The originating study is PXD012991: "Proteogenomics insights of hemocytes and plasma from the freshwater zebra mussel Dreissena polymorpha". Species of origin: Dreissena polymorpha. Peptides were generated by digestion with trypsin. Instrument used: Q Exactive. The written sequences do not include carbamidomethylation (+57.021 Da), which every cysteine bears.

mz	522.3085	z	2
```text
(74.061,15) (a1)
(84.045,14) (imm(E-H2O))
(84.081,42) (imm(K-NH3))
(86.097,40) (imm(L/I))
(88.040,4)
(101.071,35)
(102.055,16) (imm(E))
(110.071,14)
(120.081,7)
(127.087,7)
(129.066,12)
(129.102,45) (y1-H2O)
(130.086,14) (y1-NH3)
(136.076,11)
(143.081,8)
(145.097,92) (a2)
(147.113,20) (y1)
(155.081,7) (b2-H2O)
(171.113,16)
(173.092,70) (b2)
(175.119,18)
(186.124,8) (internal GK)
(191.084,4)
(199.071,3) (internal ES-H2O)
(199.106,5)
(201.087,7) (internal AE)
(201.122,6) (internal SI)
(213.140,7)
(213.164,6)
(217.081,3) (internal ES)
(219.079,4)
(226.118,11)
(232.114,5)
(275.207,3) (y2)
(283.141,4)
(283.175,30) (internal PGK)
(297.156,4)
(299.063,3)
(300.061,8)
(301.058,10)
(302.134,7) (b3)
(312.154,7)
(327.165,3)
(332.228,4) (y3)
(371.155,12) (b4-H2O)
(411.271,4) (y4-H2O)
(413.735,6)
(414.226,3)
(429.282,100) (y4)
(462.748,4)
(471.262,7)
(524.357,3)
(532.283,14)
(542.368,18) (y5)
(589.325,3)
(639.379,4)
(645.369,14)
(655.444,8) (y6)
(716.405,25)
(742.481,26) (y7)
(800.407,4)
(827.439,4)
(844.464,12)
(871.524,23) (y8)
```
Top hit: TAESIIPGKK, 99%
Modified residues: none
Elemental formula: C46H82N12O15
Error: +0.2 ppm
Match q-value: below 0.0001
Order taken from the database: T1-A2